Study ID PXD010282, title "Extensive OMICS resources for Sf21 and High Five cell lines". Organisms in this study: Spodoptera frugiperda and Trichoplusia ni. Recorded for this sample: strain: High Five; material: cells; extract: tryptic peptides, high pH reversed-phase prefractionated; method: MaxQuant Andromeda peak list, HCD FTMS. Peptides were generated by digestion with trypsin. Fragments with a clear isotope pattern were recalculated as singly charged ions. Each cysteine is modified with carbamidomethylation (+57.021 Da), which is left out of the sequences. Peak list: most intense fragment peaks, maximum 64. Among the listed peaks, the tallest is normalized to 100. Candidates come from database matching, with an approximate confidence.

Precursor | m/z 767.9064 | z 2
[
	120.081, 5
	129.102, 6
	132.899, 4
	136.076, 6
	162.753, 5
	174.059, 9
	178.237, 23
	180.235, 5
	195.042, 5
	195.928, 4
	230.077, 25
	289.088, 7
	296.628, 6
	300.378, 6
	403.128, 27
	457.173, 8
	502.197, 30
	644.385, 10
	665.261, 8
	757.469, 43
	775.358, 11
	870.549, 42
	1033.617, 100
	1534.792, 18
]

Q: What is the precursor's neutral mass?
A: It comes to 1533.798 Da, via (m/z − 1.00728) × 2.

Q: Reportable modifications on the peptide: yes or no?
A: Yes. Modification list: acetylation on the N-terminus.

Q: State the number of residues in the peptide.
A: Number of residues: 12.

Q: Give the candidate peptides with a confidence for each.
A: (ac)-MDNVYILNNLRK
Posterior probability: 99%

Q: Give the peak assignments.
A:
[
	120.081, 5 unassigned
	129.102, 6 y1-H2O
	132.899, 4 unassigned
	136.076, 6 immonium Y
	162.753, 5 unassigned
	174.059, 9 b1
	178.237, 23 unassigned
	180.235, 5 unassigned
	195.042, 5 unassigned
	195.928, 4 unassigned
	230.077, 25 internal DN
	289.088, 7 b2
	296.628, 6 unassigned
	300.378, 6 unassigned
	403.128, 27 b3
	457.173, 8 unassigned
	502.197, 30 b4
	644.385, 10 y5
	665.261, 8 b5
	757.469, 43 y6
	775.358, 11 unassigned
	870.549, 42 y7
	1033.617, 100 y8
	1534.792, 18 unassigned
]

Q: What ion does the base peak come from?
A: The identity of the m/z 1033.617 peak is y8: the last 8 residues (YILNNLRK), charge 1+.

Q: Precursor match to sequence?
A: By calculation the m/z is 767.9060, which means an error of +0.6 ppm.

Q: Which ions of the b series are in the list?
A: b1, b2, b3, b4 and b5.

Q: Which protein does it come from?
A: ATP-binding cassette subfamily G member 4 isoform X2 (LOC118264971, A0A9R0CYE7, Spodoptera frugiperda), residues 1 to 12 (other genes whose proteins hold it: 1).